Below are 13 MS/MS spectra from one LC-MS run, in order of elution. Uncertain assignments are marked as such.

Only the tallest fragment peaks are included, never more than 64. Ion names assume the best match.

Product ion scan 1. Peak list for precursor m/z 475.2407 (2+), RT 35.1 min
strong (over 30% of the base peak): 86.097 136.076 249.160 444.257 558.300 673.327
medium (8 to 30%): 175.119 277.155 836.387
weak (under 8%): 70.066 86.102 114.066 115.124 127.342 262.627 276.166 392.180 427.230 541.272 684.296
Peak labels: 70.07 [immonium P] | 86.10 [immonium L/I] | 136.08 [immonium Y] | 175.12 [y(1)] | 249.16 [a(2)] | 276.17 [y(2)] | 277.16 [b(2)] | 392.18 [b(3)] | 427.23 [y(4)-NH3] | 444.26 [y(4)] | 541.27 [y(5)-NH3] | 558.30 [y(5)] | 673.33 [y(6)] | 836.39 [y(7)]
ID: LYDNPATR
How sure: firm, 99%
Could also be: n/a
PTMs: none
Monoisotopic mass: 948.4665 Da
Mass error: +0.4 ppm
Source protein: Cyclic phosphodiesterase (CHLRE_10g419600v5, A8ICY4)
Taxon: Chlamydomonas reinhardtii

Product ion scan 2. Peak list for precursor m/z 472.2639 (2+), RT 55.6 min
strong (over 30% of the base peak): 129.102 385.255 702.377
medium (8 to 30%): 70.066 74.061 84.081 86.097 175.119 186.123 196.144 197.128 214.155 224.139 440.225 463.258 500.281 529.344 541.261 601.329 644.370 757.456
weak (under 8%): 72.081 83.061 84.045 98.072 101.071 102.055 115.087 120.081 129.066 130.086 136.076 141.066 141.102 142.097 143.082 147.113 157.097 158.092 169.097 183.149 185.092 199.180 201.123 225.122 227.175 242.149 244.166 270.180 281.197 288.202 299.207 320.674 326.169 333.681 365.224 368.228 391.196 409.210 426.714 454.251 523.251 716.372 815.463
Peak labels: 70.07 [immonium P] | 74.06 [immonium T] | 84.05 [immonium Q-NH3] | 86.10 [immonium L/I] | 101.07 [a(1)] | 158.09 [y(1)-NH3] | 175.12 [y(1)] | 214.16 [a(2)] | 224.14 [b(2)-H2O] | 225.12 [b(2)-NH3] | 242.15 [b(2)] | 288.20 [y(2)] | 326.17 [b(3)-NH3] | 368.23 [y(3)-NH3] | 385.26 [y(3)] | 463.26 [prec-H2O++] | 500.28 [y(4)] | 541.26 [b(5)-H2O] | 601.33 [y(5)] | 702.38 [y(6)] | 815.46 [y(7)]
ID: QLTTDPLR
How sure: firm, 99%
Could also be: n/a
PTMs: none
Monoisotopic mass: 942.5134 Da
Mass error: -0.2 ppm
Source protein: S1 motif domain-containing protein (CHLRE_03g148950v5, A8J2S3)
Taxon: Chlamydomonas reinhardtii

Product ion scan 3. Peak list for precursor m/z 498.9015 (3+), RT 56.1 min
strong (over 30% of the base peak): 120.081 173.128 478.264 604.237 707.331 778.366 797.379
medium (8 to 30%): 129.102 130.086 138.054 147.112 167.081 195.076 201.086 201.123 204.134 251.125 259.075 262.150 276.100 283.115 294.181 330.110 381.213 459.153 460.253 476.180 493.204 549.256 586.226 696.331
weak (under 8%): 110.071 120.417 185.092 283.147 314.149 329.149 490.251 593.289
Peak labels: 120.08 [immonium F] | 129.10 [y(1)-H2O] | 130.09 [y(1)-NH3] | 147.11 [y(1)] | 167.08 [int PS-H2O] | 185.09 [int PS] | 201.09 [int AE] | 259.08 [b(2)-NH3] | 276.10 [b(2)] | 294.18 [y(2)] | 330.11 [b(3)-NH3] | 381.21 [y(3)] | 459.15 [b(4)-NH3] | 460.25 [y(4)-H2O] | 476.18 [b(4)] | 478.26 [y(4)] | 586.23 [b(5)-H2O] | 593.29 [y(5)] | 604.24 [b(5)] | 707.33 [y(6)] | 778.37 [y(7)]
ID: QM[Oxidation]AEQIANDPSFK
How sure: firm, 99%
Could also be: n/a
PTMs: oxidation on M2
Monoisotopic mass: 1493.6820 Da
Mass error: +0.4 ppm
Source protein: STI1/HOP DP domain-containing protein (CHLRE_03g173350v5, A0A2K3DX75)
Taxon: Chlamydomonas reinhardtii

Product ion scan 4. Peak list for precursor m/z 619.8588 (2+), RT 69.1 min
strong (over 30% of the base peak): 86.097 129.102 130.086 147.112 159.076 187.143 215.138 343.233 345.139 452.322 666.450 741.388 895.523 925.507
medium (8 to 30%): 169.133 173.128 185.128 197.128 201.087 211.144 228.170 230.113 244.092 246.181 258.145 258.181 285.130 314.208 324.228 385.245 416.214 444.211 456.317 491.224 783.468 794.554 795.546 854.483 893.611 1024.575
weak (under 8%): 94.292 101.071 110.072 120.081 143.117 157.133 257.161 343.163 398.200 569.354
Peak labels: 86.10 [immonium L/I] | 110.07 [immonium H] | 129.10 [y(1)-H2O] | 130.09 [y(1)-NH3] | 147.11 [y(1)] | 157.13 [int AI-CO] | 159.08 [int GT] | 185.13 [int AI] | 187.14 [a(2)] | 197.13 [b(2)-H2O] | 215.14 [b(2)] | 314.21 [b(3)] | 385.25 [b(4)] | 741.39 [y(7)] | 925.51 [y(9)] | 1024.58 [y(10)]
ID: TLVAIGTHDLAK
How sure: good, 90%
Could also be: n/a
PTMs: none
Monoisotopic mass: 1237.7030 Da
Mass error: +0.0 ppm
Source protein: phenylalanine--tRNA ligase (CHLRE_13g603900v5, A0A2K3D1B0)
Taxon: Chlamydomonas reinhardtii

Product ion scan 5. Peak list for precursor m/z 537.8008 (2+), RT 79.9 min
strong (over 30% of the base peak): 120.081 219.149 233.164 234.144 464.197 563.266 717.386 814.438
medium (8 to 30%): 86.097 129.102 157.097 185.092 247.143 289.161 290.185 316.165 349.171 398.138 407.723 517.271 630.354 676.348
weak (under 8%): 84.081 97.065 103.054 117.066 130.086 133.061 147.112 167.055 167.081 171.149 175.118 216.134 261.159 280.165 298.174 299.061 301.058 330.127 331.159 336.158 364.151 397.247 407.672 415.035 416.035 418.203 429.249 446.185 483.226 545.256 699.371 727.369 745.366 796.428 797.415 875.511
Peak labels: 86.10 [immonium L/I] | 120.08 [immonium F] | 157.10 [int PS-CO] | 167.08 [int PS-H2O] | 175.12 [y(1)] | 185.09 [int PS] | 233.16 [a(2)] | 261.16 [b(2)] | 280.17 [int IPS-H2O] | 289.16 [y(2)] | 298.17 [int IPS] | 407.72 [y(7)++] | 418.20 [y(3)] | 517.27 [y(4)] | 630.35 [y(5)] | 699.37 [y(6)-H2O] | 717.39 [y(6)] | 796.43 [y(7)-H2O] | 797.42 [y(7)-NH3] | 814.44 [y(7)]
ID: FIPSLVENR
How sure: firm, 99%
Could also be: n/a
PTMs: none
Monoisotopic mass: 1073.5869 Da
Mass error: +0.1 ppm
Source protein: Coenzyme Q-binding protein COQ10 START domain-containing protein (CHLRE_02g107750v5, A0A2K3E2R1)
Taxon: Chlamydomonas reinhardtii

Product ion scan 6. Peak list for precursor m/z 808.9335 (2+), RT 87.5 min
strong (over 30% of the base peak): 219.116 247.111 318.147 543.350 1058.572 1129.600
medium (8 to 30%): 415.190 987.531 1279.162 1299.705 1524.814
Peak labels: 219.12 [a(2)] | 247.11 [b(2)] | 318.15 [b(3)] | 543.35 [y(5)] | 987.53 [y(9)] | 1058.57 [y(10)] | 1129.60 [y(11)] | 1299.71 [y(13)]
ID: M[Oxidation]VAGIAADSELPVTVK
How sure: good, 90%
Could also be: n/a
PTMs: oxidation on M1
Monoisotopic mass: 1615.8491 Da
Mass error: +2.1 ppm
Source protein: tRNA-dihydrouridine(47) synthase [NAD(P)(+)] (CHLRE_10g423400v5, A0A2K3D9C3)
Taxon: Chlamydomonas reinhardtii

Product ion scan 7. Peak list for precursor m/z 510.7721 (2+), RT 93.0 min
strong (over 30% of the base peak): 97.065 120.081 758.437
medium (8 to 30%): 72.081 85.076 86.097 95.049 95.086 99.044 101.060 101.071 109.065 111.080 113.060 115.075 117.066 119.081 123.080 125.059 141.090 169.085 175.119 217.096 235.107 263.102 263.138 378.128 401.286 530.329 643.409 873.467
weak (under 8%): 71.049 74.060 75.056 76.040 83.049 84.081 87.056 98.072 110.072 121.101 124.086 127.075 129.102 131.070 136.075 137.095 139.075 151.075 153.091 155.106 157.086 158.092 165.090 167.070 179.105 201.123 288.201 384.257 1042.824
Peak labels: 86.10 [immonium L/I] | 120.08 [immonium F] | 158.09 [y(1)-NH3] | 175.12 [y(1)] | 235.11 [a(2)] | 263.10 [b(2)] | 288.20 [y(2)] | 378.13 [b(3)] | 384.26 [y(3)-NH3] | 401.29 [y(3)] | 530.33 [y(4)] | 643.41 [y(5)] | 758.44 [y(6)] | 873.47 [y(7)]
ID: FDDIEILR
How sure: firm, 99%
Could also be: n/a
PTMs: none
Monoisotopic mass: 1019.5288 Da
Mass error: +0.9 ppm
Source protein: Uncharacterized protein (CHLRE_16g685573v5, A8JBB0)
Taxon: Chlamydomonas reinhardtii

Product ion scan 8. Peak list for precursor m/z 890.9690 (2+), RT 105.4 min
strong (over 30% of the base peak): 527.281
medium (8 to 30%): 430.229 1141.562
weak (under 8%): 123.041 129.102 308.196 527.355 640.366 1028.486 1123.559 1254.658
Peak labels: 308.20 [int IPP] | 430.23 [y(5)] | 527.28 [y(6)] | 640.37 [y(7)] | 1028.49 [b(10)] | 1123.56 [b(11)-H2O] | 1141.56 [b(11)] | 1254.66 [b(12)]
ID: EALKDGDEVAIIPPLSGG
How sure: tentative, 60%
Could also be: n/a

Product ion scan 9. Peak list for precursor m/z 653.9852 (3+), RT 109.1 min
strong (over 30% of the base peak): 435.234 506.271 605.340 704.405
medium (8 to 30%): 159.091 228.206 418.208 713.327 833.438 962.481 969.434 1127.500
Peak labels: 159.09 [immonium W] | 418.21 [y(3)-NH3] | 435.23 [y(3)] | 506.27 [y(4)] | 605.34 [y(5)] | 704.41 [y(6)] | 833.44 [y(7)] | 962.48 [y(8)] | 1127.50 [b(11)]
ID: IGDEPTGAWAEEVVAPYR
How sure: good, 90%
Could also be: n/a
PTMs: none
Monoisotopic mass: 1958.9374 Da
Mass error: -1.9 ppm
Source protein: DJ-1/PfpI domain-containing protein (CHLRE_01g004900v5, A0A2K3E4Y8)
Taxon: Chlamydomonas reinhardtii

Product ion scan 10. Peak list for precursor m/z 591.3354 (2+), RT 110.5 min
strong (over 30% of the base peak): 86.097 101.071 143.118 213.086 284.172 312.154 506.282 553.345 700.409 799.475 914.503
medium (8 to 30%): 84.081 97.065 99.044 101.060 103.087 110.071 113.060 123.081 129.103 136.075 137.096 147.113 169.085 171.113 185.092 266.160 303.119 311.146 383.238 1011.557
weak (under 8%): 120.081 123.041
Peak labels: 84.08 [immonium K-NH3] | 86.10 [immonium L/I] | 110.07 [immonium H] | 120.08 [immonium F] | 129.10 [y(1)-H2O] | 143.12 [a(2)] | 147.11 [y(1)] | 171.11 [b(2)] | 185.09 [int PD-CO] | 213.09 [int PD] | 266.16 [y(2)-H2O] | 284.17 [y(2)] | 312.15 [int PDV] | 383.24 [y(3)] | 506.28 [y(9)++] | 553.35 [y(5)] | 700.41 [y(6)] | 799.48 [y(7)] | 914.50 [y(8)] | 1011.56 [y(9)]
ID: GLPDVFGLVHK
How sure: firm, 99%
Could also be: n/a
PTMs: none
Monoisotopic mass: 1180.6604 Da
Mass error: -3.5 ppm
Source protein: S1 motif domain-containing protein (CHLRE_03g148950v5, A8J2S3)
Taxon: Chlamydomonas reinhardtii

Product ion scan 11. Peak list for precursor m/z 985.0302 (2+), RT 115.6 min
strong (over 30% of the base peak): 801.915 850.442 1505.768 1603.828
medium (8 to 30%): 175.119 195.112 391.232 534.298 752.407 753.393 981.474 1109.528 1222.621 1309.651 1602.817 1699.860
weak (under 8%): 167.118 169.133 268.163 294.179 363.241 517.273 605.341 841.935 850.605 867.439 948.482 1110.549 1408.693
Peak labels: 167.12 [int PP-CO] | 175.12 [y(1)] | 195.11 [int PP] | 268.16 [int APV] | 294.18 [int VPP] | 391.23 [int VPPP] | 517.27 [y(4)-NH3] | 534.30 [y(4)] | 605.34 [y(5)] | 752.41 [y(6)] | 753.39 [y(13)++] | 801.92 [y(14)++] | 841.94 [y(15)-NH3++] | 850.44 [y(15)++] | 867.44 [y(7)] | 981.47 [y(8)] | 1109.53 [y(9)] | 1222.62 [y(10)] | 1309.65 [y(11)] | 1505.77 [y(13)] | 1602.82 [y(14)] | 1603.83 [y(14) iso1] | 1699.86 [y(15)]
ID: LGVPPPVSIQNDFAPVYR
How sure: firm, 99%
Could also be: n/a
PTMs: none
Monoisotopic mass: 1968.0469 Da
Mass error: -0.5 ppm
Source protein: NADP-dependent oxidoreductase domain-containing protein (CHLRE_17g699900v5, A0A2K3CNV0)
Taxon: Chlamydomonas reinhardtii

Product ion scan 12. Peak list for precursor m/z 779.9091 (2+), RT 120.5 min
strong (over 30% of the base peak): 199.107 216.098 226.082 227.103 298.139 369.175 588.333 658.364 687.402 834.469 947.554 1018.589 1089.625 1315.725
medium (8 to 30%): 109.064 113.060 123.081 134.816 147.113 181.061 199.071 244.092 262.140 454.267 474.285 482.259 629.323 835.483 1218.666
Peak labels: 147.11 [y(1)] | 199.11 [int EP-CO] | 216.10 [a(2)] | 226.08 [b(2)-H2O] | 227.10 [int EP] | 244.09 [b(2)] | 262.14 [y(2)] | 298.14 [int PEA] | 369.18 [int PEAA] | 482.26 [int PEAAL] | 588.33 [y(5)] | 629.32 [int PEAALF] | 658.36 [y(12)++] | 687.40 [y(6)] | 834.47 [y(7)] | 947.55 [y(8)] | 1018.59 [y(9)] | 1089.63 [y(10)] | 1218.67 [y(11)] | 1315.73 [y(12)]
ID: NEPEAALFVNLVDK
How sure: firm, 99%
Could also be: n/a
PTMs: none
Monoisotopic mass: 1557.8039 Da
Mass error: -0.1 ppm

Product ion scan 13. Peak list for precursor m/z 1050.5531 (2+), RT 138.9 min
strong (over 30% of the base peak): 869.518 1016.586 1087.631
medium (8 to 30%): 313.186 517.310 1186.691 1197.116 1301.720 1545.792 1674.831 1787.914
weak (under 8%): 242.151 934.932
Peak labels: 242.15 [int LQ] | 313.19 [b(3)] | 517.31 [y(5)] | 869.52 [y(9)] | 1016.59 [y(10)] | 1087.63 [y(11)] | 1186.69 [y(12)] | 1301.72 [y(13)] | 1545.79 [y(15)] | 1674.83 [y(16)] | 1787.91 [y(17)]
ID: ALQLEDEDVAFPAAIAASLR
How sure: good, 90%
Could also be: n/a
PTMs: none
Monoisotopic mass: 2099.0899 Da
Mass error: +0.8 ppm
Source protein: Cilia- and flagella-associated protein 36 (CHLRE_09g395250v5, A0A2K3DD80)
Taxon: Chlamydomonas reinhardtii

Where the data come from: The sample was prepared from Chlamydomonas reinhardtii. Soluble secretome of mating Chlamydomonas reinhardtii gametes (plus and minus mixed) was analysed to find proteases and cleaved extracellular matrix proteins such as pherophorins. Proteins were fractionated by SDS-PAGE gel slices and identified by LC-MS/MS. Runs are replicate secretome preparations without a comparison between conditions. Sample conditions: material: soluble secretome of mating gametes; extract: SDS-PAGE gel slice, tryptic digest. Peptides were produced with trypsin as the protease. Note that the instrument was Orbitrap Fusion.